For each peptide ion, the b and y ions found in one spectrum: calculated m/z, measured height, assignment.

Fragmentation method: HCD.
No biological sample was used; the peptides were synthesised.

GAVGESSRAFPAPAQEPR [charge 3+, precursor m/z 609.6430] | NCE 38
129.07	21	b2
175.12	81	y1
228.13	12	b3
272.17	100	y2
349.19	32	y6^2+
529.27	23	y4
600.31	29	y5
663.85	7	y12^2+
697.36	90	y6
707.37	32	y13^2+
768.40	16	y7
771.89	20	y14^2+
800.40	100	y15^2+
815.40	21	b9
849.93	17	y16^2+
865.45	57	y8
962.47	21	b10
1083.56	9	y10
1130.56	7	b12

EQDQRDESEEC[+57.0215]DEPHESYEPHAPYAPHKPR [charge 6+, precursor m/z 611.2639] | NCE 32
175.12	6	y1
258.11	5	b2
269.17	9	y4^2+
272.17	25	y2
317.69	35	y5^2+
353.21	7	y6^2+
391.88	20	y10^3+
400.27	25	y3
424.23	100	y11^3+
434.74	4	y7^2+
451.19	3	b7^2+
483.27	74	y8^2+
518.79	48	y9^2+
537.33	17	y4
550.61	7	y14^3+
593.63	7	y15^3+
634.38	39	y5
635.84	34	y11^2+
639.31	18	y16^3+
671.66	35	y17^3+
705.42	12	y6
753.02	8	y19^3+
806.36	12	y20^3+
825.41	6	y14^2+
849.38	7	y21^3+
868.48	6	y7
889.93	8	y15^2+
965.53	45	y8
1006.99	4	y17^2+
1036.57	9	y9

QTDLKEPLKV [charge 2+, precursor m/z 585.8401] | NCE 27
118.09	2	y1
230.11	9	b2
246.18	27	y2
345.14	5	b3
359.27	1	y3
406.71	1	b7^2+
413.77	5	y7^2+
456.32	20	y4
458.22	4	b4
463.25	1	b8^2+
471.29	4	y8^2+
521.81	5	y9^2+
527.30	14	b9^2+
585.36	100	y5
713.46	11	y6
715.36	7	b6
812.41	1	b7
826.54	7	y7
925.50	16	b8
941.57	18	y8
1042.61	5	y9
1053.59	1	b9